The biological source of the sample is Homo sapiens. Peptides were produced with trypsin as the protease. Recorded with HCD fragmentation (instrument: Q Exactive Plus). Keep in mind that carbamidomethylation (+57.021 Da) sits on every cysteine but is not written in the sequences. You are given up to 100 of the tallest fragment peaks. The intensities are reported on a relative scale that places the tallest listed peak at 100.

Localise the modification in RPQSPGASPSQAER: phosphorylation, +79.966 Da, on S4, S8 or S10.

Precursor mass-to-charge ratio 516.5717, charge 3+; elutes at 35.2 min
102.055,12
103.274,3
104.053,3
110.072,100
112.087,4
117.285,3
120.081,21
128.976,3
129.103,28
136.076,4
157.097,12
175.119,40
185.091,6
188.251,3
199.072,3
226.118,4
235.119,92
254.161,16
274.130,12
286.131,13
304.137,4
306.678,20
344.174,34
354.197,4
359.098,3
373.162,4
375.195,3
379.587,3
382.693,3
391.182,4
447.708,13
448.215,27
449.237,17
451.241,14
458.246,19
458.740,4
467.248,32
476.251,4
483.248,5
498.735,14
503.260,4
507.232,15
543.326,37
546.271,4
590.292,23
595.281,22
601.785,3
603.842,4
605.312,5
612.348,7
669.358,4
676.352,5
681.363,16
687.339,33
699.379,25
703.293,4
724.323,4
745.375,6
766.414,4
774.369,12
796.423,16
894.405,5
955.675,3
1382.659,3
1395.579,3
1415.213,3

Checked against b6+ at 703.293 and y7+ at 774.369: S4 fits, no fit for S8. When tested against y6++ at 344.174, y5+ at 590.292 and y6+ at 687.339, the placement at S4 holds and the placement at S10 does not. Localized to S4: RPQS(ph)PGASPSQAER.

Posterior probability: 0.99
Labelled peaks:
- y1+, 175.12
- y3+, 375.20
- y4+, 503.26
- y5+, 590.29
- y6+, 687.34
- y6++, 344.17
- y7+, 774.37
- b2+, 254.16
- b6+, 703.29
- b4-H3PO4+, 451.24
- b6-H3PO4+, 605.31
- b7-H3PO4+, 676.35
- PGA internal, 226.12
- immonium E, 102.06
- immonium R-NH3, 112.09